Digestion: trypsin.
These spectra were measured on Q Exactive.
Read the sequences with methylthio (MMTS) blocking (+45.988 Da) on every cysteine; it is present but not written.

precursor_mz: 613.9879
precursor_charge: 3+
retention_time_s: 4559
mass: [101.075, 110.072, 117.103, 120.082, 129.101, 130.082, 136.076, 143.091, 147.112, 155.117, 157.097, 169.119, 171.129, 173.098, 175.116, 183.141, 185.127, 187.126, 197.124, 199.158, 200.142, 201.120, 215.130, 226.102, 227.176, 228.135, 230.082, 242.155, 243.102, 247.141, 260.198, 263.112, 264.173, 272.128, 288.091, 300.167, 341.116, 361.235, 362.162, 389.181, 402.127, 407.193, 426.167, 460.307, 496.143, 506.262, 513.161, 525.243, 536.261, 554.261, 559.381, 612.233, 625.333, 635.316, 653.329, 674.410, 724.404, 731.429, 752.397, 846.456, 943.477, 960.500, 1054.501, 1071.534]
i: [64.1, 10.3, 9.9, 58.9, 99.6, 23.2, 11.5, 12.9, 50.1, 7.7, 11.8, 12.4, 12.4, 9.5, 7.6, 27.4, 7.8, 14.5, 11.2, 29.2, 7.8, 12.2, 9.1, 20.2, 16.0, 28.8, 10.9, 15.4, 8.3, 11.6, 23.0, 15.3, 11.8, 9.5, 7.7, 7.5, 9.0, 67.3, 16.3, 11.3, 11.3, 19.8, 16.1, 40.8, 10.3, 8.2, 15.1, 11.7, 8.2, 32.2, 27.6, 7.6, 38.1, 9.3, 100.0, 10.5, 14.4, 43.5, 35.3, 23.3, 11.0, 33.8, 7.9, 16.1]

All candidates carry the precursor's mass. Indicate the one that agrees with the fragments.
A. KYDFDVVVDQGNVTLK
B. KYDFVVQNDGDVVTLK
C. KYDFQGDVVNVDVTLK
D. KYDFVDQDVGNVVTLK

B
Matched b and y ions stand at 5 for A, 11 for B, 6 for C and 7 for D.

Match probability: 0.99
Peak assignments:
* 147.112 = y1
* 260.198 = y2
* 559.381 = y5
* 674.410 = y6
* 731.429 = y7
* 846.456 = y8
* 960.500 = y9
* 407.193 = b3
* 554.261 = b4
* 653.329 = b5
* 752.397 = b6
* 129.101 = y1-H2O
* 943.477 = y9-NH3
* 1071.534 = y10-NH3
* 389.181 = b3-H2O
* 635.316 = b5-H2O
* 264.173 = a2
* 625.333 = a5
* 724.404 = a6
* 228.135 = int VQ
* 402.127 = int NDGD
* 426.167 = int YDF
* 120.082 = imm. F
* 136.076 = imm. Y